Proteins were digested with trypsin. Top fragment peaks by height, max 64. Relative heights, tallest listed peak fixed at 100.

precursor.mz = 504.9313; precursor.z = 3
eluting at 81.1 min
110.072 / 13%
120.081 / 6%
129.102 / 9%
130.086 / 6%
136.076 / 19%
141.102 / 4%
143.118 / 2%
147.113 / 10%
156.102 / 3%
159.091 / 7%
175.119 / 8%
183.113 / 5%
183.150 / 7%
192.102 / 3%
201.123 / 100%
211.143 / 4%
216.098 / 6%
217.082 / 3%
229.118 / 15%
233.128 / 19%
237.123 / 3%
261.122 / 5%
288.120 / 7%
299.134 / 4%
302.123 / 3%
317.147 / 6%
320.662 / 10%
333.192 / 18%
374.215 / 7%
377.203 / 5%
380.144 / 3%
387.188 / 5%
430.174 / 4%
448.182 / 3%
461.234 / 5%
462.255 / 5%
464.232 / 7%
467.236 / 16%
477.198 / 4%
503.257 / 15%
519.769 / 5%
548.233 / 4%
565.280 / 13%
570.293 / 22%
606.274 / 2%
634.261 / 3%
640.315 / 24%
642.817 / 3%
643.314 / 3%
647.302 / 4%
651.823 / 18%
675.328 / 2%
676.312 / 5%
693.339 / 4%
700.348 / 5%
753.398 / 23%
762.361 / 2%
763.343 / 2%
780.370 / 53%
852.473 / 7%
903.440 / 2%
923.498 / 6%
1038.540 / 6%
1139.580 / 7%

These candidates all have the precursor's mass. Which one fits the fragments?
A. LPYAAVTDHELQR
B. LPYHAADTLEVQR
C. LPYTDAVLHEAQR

Chosen: C (LPYTDAVLHEAQR). A count of matched b and y ions gives 7 for A, 7 for B and 16 for C.

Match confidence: almost certain, 99%
Ion assignments: 110.072 H immonium, 136.076 Y immonium, 175.119 y1, 183.150 a2, 211.143 b2, 288.120 int TDA, 320.662 y5++, 377.203 y6++, 380.144 int YTD, 387.188 int TDAV, 462.255 y8++, 467.236 y12+++, 477.198 int PYTD, 503.257 y4, 519.769 y9++, 548.233 int PYTDA, 570.293 b10++, 640.315 y5, 642.817 y11-H2O++, 643.314 b6-H2O, 647.302 int PYTDAV, 651.823 y11++, 700.348 y12++, 753.398 y6, 852.473 y7, 923.498 y8, 1038.540 y9, 1139.580 b10